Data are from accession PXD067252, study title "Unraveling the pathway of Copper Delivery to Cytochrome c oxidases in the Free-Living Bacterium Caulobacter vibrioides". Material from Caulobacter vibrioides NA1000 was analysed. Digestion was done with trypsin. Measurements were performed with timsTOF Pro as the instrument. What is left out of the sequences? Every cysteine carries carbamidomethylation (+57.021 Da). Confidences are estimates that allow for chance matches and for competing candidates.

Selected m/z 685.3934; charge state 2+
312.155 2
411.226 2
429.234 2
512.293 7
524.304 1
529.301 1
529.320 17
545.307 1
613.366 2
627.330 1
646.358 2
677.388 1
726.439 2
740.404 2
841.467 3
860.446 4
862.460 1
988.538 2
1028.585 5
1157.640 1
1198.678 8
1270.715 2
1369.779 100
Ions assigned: 529.320 [y4], 1028.585 [y9], 1157.640 [y10 +E], 1270.715 [y11 +I], 429.234 [b4], 726.439 [b7 +LAL], 841.467 [b8 +D], 512.293 [y4-17], 740.404 [y6-17], 411.226 [b4-18], 524.304 [b5-18], 1369.779 [p]
Candidates:
* VIESLALDPTRR (prob. 99%)
Elemental formula: C59H104N18O19 | Explained intensity: 85% | Bond coverage: 6 of 11 | From protein: Uncharacterized protein CC_0952 (CC_0952, Q45979) | Protein positions: 49-60 | Taxon: Caulobacter vibrioides | Measured neutral mass: 1368.772 Da
Probable second peptide in the scan: GDPLKDVTELQR/2 at m/z 685.87, with 545.307 [y4], 860.446 [y7], 988.538 [y8], 1198.678 [y10]